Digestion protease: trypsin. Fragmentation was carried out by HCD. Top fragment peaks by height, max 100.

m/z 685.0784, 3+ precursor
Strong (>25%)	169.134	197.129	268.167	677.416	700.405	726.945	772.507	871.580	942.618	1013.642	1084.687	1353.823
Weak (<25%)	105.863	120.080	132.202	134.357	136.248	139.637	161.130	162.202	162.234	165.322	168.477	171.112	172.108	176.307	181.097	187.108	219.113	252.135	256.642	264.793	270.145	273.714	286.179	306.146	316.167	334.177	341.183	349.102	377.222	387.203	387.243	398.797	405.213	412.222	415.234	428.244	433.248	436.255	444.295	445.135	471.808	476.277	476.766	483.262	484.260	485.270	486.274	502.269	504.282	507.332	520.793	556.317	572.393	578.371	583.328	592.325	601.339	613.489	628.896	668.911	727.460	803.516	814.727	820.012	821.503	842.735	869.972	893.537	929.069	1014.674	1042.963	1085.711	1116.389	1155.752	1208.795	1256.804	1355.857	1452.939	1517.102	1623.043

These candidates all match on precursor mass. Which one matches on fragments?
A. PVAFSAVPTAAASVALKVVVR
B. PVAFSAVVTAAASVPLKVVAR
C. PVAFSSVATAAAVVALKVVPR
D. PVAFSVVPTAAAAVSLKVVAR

Answer D: PVAFSVVPTAAAAVSLKVVAR. Matched b and y ions stand at 7 for A, 9 for B, 7 for C and 23 for D.

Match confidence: confident, 99%
Labelled peaks:
120.080 → F immonium
169.134 → a2
171.112 → int. VA
187.108 → int. SV
197.129 → b2
219.113 → int. AF
252.135 → int. PTA-H2O
268.167 → b3
270.145 → int. PTA
286.179 → int. SVV
306.146 → int. AFS
316.167 → int. FSV-H2O
334.177 → int. FSV
341.183 → int. PTAA
387.243 → a4
405.213 → int. VAFS
412.222 → int. PTAAA
415.234 → b4
433.248 → int. FSVV
444.295 → y4
471.808 → y9^2+
483.262 → int. PTAAAA
484.260 → b5-H2O
502.269 → b5
507.332 → y10^2+
572.393 → y5
578.371 → y12^2+
583.328 → b6-H2O
601.339 → b6
628.896 → y13^2+
668.911 → y14-NH3^2+
677.416 → y14^2+
700.405 → b7
726.945 → y15^2+
772.507 → y7
820.012 → y17^2+
871.580 → y8
893.537 → y18^2+
929.069 → y19^2+
942.618 → y9
1013.642 → y10
1084.687 → y11
1353.823 → y14